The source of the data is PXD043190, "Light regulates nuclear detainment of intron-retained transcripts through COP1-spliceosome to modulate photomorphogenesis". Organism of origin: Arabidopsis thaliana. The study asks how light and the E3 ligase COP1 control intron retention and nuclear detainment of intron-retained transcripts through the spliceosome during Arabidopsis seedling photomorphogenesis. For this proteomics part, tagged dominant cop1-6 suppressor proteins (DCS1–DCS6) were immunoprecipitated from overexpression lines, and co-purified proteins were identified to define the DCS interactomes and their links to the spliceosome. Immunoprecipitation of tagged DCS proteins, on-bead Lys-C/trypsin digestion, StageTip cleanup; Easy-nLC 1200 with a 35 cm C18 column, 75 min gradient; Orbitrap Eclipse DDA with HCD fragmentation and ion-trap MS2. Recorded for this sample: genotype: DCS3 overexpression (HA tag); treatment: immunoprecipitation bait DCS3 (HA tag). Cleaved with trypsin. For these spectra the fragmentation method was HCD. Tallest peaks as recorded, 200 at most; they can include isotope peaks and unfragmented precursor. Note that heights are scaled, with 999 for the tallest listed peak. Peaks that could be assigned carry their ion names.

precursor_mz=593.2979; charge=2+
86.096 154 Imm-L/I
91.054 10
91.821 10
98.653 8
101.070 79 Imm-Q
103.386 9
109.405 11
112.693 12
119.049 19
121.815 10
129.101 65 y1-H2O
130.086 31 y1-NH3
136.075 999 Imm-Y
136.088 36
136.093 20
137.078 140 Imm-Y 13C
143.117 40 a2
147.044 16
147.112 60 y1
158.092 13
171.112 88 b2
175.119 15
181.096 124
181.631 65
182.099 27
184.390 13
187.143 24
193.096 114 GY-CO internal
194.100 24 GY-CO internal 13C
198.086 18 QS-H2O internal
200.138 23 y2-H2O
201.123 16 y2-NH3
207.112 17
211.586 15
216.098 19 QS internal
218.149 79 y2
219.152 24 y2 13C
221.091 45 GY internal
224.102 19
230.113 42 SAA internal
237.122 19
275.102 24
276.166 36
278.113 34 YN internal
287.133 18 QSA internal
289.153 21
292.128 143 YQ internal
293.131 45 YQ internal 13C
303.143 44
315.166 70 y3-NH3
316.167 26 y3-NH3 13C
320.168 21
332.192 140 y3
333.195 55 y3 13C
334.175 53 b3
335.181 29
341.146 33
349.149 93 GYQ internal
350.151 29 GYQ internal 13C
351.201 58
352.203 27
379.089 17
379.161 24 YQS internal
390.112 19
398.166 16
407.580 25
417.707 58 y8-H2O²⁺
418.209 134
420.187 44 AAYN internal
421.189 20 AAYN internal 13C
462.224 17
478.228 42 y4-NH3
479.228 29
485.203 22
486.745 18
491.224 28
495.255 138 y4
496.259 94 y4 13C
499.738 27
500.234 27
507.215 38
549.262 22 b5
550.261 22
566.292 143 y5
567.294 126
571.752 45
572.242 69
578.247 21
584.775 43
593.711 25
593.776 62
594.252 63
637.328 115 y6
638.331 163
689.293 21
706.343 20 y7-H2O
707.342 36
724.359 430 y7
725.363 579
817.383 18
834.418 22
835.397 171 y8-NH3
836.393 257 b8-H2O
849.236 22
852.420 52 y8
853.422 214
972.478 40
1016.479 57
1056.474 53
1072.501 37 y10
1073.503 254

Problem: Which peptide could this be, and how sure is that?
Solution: LGYQSAAYNAK 99%

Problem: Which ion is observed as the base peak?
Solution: At m/z 136.075: Imm-Y, corresponding to the immonium ion of tyrosine.